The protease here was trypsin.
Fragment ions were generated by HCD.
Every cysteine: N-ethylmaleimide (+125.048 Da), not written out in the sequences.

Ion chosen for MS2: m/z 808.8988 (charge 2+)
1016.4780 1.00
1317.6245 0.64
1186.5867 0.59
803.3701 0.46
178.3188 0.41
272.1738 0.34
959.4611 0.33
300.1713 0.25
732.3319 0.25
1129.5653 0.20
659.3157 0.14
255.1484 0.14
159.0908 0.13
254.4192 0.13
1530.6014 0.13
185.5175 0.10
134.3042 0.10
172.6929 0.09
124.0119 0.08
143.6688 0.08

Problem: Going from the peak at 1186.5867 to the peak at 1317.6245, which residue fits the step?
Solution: The difference is 131.0378, which corresponds to methionine (M), residue mass 131.0405.

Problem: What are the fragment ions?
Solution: 732.33 y6, 803.37 y7 +A, 959.46 y9 +GV, 1016.48 y10 +G, 1129.57 y11 +L, 1186.59 y12 +G, 1317.62 y13 +M, 659.32 y13(2+), 300.17 b2 +WL, 272.17 a2, 159.09 immonium W

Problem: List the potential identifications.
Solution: WLMGLGGVAPEEMAR [near certain]

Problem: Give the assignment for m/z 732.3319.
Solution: m/z 732.3319 = y6; the last 6 residues (PEEMAR), charge 1+.

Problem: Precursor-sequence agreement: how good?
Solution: Calc. m/z 808.8998, error -1.2 ppm.

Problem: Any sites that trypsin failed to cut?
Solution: None.